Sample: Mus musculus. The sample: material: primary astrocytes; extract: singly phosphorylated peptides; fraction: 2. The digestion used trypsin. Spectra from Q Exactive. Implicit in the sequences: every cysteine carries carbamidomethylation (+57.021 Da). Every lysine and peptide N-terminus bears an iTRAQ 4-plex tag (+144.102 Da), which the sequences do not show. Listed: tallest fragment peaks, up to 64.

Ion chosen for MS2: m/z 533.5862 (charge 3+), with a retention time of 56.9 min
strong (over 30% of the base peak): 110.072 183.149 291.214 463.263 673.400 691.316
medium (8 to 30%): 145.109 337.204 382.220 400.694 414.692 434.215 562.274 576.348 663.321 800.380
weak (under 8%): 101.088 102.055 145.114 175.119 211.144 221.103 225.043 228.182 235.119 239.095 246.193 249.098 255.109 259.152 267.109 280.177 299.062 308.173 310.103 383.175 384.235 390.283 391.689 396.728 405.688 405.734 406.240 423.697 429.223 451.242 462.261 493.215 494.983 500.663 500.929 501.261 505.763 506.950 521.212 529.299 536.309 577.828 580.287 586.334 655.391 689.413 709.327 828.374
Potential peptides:
1. YGS[+79.9663]QEHPIGDK - secure
Mass error: -0.8 ppm; Intensity explained: 77%; Bonds covered: 7 of 10; From protein: Ras GTPase-activating protein 3 (Rasa3, Q60790); Location: 807-817; Species: Mus musculus; Neutral mass: 1597.737 Da; Order taken from the database: G2-E5
Ion assignments:
imm(H) 110.072
y1+ 291.214
y3+ 463.263
int. PI-CO 183.149
b5-H3PO4+ 691.316
y5+ 673.400
y4+ 576.348
b4-H3PO4+ 562.274
cleaved tag 145.109
b6-H3PO4++ 414.692
b3-H3PO4+ 434.215
y5++ 337.204
b6-H3PO4+ 828.374
int. PI 211.144
y2+ 406.240
b1+ 308.173
imm(E) 102.055
precursor-H3PO4+++ isotope 501.261
int. EH-H2O 249.098
int. EH 267.109
y6-H2O++ 396.728
int. HP 235.119
precursor-H3PO4+++ 500.929
a1+ 280.177
y5-H2O+ 655.391
y6++ 405.734